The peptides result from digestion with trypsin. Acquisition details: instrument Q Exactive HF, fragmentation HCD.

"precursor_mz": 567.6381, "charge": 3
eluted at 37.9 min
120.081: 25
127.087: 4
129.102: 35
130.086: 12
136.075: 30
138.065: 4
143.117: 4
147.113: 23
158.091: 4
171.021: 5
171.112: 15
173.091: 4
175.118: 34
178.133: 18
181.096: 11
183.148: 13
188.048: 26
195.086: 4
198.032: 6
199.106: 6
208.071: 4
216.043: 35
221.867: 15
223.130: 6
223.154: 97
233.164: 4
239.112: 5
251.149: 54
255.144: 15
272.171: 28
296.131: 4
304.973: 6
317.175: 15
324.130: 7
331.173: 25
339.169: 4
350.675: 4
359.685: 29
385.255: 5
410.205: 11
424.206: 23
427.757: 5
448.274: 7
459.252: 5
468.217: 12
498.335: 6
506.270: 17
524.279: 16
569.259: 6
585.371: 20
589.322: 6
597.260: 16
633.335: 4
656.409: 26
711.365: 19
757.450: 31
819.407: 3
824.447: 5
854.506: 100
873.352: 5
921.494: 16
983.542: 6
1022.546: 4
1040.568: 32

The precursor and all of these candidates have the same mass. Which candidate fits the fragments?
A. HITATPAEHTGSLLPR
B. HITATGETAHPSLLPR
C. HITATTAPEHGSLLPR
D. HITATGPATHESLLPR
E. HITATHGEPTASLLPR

Choice E (HITATHGEPTASLLPR). Tally of matched b and y ions: 8 for A, 8 for B, 8 for C, 8 for D and 17 for E.

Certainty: 0.99
Fragment matches: y1-NH3 = 158.091, int. PT-CO = 171.112, int. TA = 173.091, y1 = 175.118, int. PT-H2O = 181.096, int. HG = 195.086, int. PT = 199.106, a2 = 223.154, int. TH = 239.112, b2 = 251.149, y2-NH3 = 255.144, y2 = 272.171, int. HGE = 324.130, b6++ = 331.173, b7-H2O++ = 350.675, b7++ = 359.685, y3 = 385.255, b8++ = 424.206, y8++ = 427.757, y4 = 498.335, b5-H2O = 506.270, b5 = 524.279, y5 = 585.371, y11++ = 589.322, y6 = 656.409, y7 = 757.450, y8 = 854.506, y9 = 983.542, y10 = 1040.568